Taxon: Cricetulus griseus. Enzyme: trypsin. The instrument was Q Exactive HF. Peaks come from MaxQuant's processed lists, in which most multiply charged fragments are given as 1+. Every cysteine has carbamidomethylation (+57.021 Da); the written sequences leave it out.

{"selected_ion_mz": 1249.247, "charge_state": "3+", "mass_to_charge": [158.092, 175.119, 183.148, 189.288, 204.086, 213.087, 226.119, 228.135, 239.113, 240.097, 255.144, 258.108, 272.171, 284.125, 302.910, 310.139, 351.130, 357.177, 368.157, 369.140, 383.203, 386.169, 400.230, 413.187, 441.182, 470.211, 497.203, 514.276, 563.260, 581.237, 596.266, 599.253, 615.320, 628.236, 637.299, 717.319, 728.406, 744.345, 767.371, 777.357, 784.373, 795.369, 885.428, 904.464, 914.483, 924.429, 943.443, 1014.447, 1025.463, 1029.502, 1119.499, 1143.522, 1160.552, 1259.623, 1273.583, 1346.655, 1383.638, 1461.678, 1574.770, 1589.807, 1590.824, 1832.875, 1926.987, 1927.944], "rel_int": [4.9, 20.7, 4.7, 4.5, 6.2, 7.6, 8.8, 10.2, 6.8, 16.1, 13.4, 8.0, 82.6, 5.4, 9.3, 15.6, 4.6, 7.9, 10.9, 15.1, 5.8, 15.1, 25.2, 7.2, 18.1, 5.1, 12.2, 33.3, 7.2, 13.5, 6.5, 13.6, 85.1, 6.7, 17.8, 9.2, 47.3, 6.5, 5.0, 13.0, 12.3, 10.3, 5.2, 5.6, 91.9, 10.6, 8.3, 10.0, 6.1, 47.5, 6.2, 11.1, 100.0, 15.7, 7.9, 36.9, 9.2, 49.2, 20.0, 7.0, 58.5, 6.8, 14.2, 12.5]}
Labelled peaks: [(175.119, "y_1 +R"), (272.171, "y_2 +P"), (400.230, "y_3 +Q"), (514.276, "y_4 +N"), (615.320, "y_5 +T"), (728.406, "y_6 +L"), (914.483, "y_7 +W"), (1029.502, "y_8 +D"), (1160.552, "y_9 +M"), (1259.623, "y_10 +V"), (1346.655, "y_11 +S"), (1461.678, "y_12 +D"), (1574.770, "y_13 +L"), (599.253, "b_6"), (795.369, "b_8 +PV"), (158.092, "y_1-NH3"), (255.144, "y_2-NH3"), (383.203, "y_3-NH3"), (1143.522, "y_9-NH3"), (581.237, "b_6-H2O"), (777.357, "b_8-H2O"), (924.429, "b_9-H2O"), (228.135, "a_3"), (767.371, "a_8"), (213.087, "int. PD"), (226.119, "int. QP"), (240.097, "int. EQ-H2O"), (258.108, "int. EQ"), (310.139, "int. PPD"), (357.177, "int. QLD"), (368.157, "int. QQE-H2O"), (386.169, "int. QQE"), (441.182, "int. PPDM"), (637.299, "int. PPDMPV")]
Possible identities: {"GTPPDMPVFTEQMQVQQEQLDSVMDWLTNQPR": 0.90}
Modified residues: none
Elemental formula: C161H249N43O54S3
Calculated mass: 3744.7222 Da
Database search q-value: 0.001